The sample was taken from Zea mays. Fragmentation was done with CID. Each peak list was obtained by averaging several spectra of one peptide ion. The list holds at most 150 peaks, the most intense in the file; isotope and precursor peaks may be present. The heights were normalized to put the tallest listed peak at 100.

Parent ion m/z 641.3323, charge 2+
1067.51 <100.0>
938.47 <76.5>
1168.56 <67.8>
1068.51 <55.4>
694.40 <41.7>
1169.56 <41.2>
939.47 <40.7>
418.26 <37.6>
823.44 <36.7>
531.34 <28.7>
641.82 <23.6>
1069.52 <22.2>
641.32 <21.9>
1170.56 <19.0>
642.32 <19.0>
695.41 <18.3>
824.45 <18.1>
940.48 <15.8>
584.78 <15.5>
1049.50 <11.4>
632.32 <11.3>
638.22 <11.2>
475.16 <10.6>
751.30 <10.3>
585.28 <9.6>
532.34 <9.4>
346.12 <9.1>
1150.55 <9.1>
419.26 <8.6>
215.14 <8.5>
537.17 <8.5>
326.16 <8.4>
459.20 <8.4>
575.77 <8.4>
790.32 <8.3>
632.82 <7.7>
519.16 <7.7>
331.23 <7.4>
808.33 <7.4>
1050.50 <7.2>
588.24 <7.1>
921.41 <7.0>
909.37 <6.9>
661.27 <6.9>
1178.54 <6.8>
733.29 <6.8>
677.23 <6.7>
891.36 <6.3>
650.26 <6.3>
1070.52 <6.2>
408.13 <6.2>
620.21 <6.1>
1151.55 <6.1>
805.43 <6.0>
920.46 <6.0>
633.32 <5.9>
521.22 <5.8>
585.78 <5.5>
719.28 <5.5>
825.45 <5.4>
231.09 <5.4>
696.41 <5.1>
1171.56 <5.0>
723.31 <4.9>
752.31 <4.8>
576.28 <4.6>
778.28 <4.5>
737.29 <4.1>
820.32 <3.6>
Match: ITEDEYISAIK 0.99
Elemental formula: C57H92N12O21 | Monoisotopic mass: 1280.6500 Da | Order not fixed by the main ion series: A9-K11
Peak identities:
* 215.14 = b(2)
* 231.09 = internal TE
* 326.16 = b(3)-H2O
* 331.23 = y(3)
* 346.12 = internal TED
* 408.13 = internal DEY
* 418.26 = y(4)
* 419.26 = y(4) 13C
* 459.20 = b(4)
* 475.16 = internal TEDE
* 521.22 = internal DEYI
* 531.34 = y(5)
* 532.34 = y(5) 13C
* 537.17 = internal EDEY
* 575.77 = y(10)-H2O^2
* 576.28 = y(10)-H2O^2 13C
* 584.78 = y(10)^2
* 585.28 = y(10)^2 13C
* 585.78 = y(10)^2 13C2
* 588.24 = b(5)
* 632.32 = precursor-H2O^2
* 632.82 = precursor-H2O^2 13C
* 633.32 = precursor-H2O^2 13C2
* 641.32 = precursor^2
* 641.82 = precursor^2 13C
* 642.32 = precursor^2 13C2
* 694.40 = y(6)
* 695.41 = y(6) 13C
* 696.41 = y(6) 13C2
* 723.31 = a(6)
* 733.29 = b(6)-H2O
* 751.30 = b(6)
* 752.31 = b(6) 13C
* 805.43 = y(7)-H2O
* 823.44 = y(7)
* 824.45 = y(7) 13C
* 825.45 = y(7) 13C2
* 920.46 = y(8)-H2O
* 938.47 = y(8)
* 939.47 = y(8) 13C
* 940.48 = y(8) 13C2
* 1049.50 = y(9)-H2O
* 1050.50 = y(9)-H2O 13C
* 1067.51 = y(9)
* 1068.51 = y(9) 13C
* 1069.52 = y(9) 13C2
* 1070.52 = y(9) 13C3
* 1150.55 = y(10)-H2O
* 1151.55 = y(10)-H2O 13C
* 1168.56 = y(10)
* 1169.56 = y(10) 13C
* 1170.56 = y(10) 13C2
* 1171.56 = y(10) 13C3